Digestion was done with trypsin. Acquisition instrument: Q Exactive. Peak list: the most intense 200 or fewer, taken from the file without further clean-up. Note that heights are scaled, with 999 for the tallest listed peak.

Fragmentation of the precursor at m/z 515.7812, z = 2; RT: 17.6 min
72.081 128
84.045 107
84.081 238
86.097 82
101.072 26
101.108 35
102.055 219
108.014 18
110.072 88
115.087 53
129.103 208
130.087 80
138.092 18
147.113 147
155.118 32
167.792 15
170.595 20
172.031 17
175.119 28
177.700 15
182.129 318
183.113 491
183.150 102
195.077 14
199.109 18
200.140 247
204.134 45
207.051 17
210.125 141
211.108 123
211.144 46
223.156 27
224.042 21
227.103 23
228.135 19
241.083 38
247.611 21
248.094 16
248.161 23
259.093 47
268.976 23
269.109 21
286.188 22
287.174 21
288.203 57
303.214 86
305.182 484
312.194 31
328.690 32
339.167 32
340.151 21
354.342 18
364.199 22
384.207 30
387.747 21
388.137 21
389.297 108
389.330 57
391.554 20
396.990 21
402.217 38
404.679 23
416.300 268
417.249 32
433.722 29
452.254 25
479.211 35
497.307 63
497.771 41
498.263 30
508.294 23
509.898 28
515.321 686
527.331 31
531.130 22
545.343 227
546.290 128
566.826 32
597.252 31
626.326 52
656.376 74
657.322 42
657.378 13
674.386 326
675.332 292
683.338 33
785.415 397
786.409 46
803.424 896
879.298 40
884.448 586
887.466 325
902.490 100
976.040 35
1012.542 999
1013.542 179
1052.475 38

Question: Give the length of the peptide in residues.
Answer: Length: 8 residues.

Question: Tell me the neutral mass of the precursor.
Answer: A neutral mass of 1029.548 Da follows from (m/z − 1.00728) × 2.

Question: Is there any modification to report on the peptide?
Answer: None.

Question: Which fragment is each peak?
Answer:
- 147.113: y1 +K
- 303.214: y2 +R
- 416.300: y3 +I
- 545.343: y4 +E
- 674.386: y5 +E
- 803.424: y6 +E
- 402.217: y6++
- 902.490: y7 +V
- 228.135: b2 +QV
- 884.448: b7
- 129.103: y1-H2O
- 130.087: y1-NH3
- 286.188: y2-NH3
- 527.331: y4-H2O
- 656.376: y5-H2O
- 328.690: y5-H2O++
- 785.415: y6-H2O
- 210.125: b2-H2O
- 211.108: b2-NH3
- 339.167: b3-H2O
- 340.151: b3-NH3
- 597.252: b5-H2O
- 433.722: b7-H2O++
- 101.072: a1
- 200.140: a2
- 241.083: internal EE-H2O
- 259.093: internal EE
- 388.137: internal EEE
- 72.081: imm. V
- 84.045: imm. E-H2O
- 84.081: imm. K-NH3
- 86.097: imm. L/I
- 101.108: imm. K
- 102.055: imm. E
- 657.378: y5-H2O 13C

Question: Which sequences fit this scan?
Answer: QVEEEIRK, firm

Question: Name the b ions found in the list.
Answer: b2 and b7.

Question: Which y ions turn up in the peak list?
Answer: y1, y2, y3, y4, y5, y6 and y7.

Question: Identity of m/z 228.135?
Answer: The ion at m/z 228.135 is b2, corresponding to the first 2 residues (QV), charge 1+.